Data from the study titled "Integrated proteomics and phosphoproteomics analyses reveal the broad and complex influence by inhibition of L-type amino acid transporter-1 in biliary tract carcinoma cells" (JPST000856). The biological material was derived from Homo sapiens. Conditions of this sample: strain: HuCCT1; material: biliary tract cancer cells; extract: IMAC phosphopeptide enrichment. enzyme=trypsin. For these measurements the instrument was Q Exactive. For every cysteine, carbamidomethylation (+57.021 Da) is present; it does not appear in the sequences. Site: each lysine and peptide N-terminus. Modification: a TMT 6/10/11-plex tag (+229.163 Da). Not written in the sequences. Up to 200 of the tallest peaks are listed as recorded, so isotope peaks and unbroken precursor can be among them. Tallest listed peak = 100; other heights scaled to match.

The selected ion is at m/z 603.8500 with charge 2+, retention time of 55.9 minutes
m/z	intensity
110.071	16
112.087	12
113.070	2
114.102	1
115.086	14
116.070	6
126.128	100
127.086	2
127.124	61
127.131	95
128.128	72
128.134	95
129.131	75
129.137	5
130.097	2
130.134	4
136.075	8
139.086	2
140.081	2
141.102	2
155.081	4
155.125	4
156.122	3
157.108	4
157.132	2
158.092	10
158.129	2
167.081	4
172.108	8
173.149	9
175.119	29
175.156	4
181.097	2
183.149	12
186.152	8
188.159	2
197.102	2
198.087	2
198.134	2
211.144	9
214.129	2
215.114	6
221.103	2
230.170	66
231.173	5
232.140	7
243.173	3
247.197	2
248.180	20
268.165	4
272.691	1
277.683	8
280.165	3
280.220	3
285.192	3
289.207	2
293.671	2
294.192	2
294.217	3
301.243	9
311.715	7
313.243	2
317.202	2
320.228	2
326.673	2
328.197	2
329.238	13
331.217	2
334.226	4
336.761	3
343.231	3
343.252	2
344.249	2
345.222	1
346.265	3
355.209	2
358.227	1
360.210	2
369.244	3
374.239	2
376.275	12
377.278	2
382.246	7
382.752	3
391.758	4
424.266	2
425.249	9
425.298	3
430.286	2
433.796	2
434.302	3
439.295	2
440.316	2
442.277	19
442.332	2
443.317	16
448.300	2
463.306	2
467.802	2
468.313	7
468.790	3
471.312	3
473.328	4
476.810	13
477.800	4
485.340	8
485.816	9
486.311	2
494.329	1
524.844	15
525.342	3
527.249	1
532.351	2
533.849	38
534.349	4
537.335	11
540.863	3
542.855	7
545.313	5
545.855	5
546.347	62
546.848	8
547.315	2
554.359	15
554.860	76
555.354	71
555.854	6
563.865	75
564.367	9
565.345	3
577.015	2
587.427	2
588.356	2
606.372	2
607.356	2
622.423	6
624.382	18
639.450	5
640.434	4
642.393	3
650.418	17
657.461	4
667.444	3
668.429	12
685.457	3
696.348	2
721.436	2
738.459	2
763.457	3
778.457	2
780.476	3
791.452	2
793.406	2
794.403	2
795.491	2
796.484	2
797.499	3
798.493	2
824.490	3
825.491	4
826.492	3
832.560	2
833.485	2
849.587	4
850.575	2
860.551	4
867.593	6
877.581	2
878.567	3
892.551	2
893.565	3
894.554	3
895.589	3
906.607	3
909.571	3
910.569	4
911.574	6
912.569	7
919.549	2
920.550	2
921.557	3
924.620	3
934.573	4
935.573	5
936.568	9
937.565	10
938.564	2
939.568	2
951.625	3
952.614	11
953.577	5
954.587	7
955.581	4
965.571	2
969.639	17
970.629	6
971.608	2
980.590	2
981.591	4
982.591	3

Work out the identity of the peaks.
175.119 y1, 232.140 y2, 345.222 y3, 442.277 y4, 329.238 b1, 485.340 b2, 157.108 y1-18, 158.092 y1-17, 214.129 y2-18, 215.114 y2-17, 328.197 y3-17, 424.266 y4-18, 425.249 y4-17, 624.382 y6-98, 780.476 y7-98, 468.313 b2-17, 554.359 b3-98, 667.444 b4-98, 334.226 b4-98(2+), 382.752 b5-98(2+), 877.581 b6-98, 439.295 b6-98(2+), 467.802 b7-98(2+), 301.243 a1, 554.860 precursor-98(2+), 268.165 internal PLG, 112.087 imm. R-17, 230.170 cleaved tag, 126.128 reporter, 127.124 reporter, 127.131 reporter, 128.128 reporter, 128.134 reporter, 129.131 reporter, 129.137 reporter, 130.134 reporter, 231.173 cleaved tag 13C

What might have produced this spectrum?
1) VRS[Phospho]LPLGR (very high)

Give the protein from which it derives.
Innate immunity activator protein (INAVA, Q3KP66), residues 614 to 621.

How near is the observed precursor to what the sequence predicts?
Since the calculated m/z is 603.8497, the error works out to +0.5 ppm.

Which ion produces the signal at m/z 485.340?
The peak at m/z 485.340 comes from b2, that is, the first 2 residues (VR), charge 1+.

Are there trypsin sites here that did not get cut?
Missed cleavage count: 1; located after R2.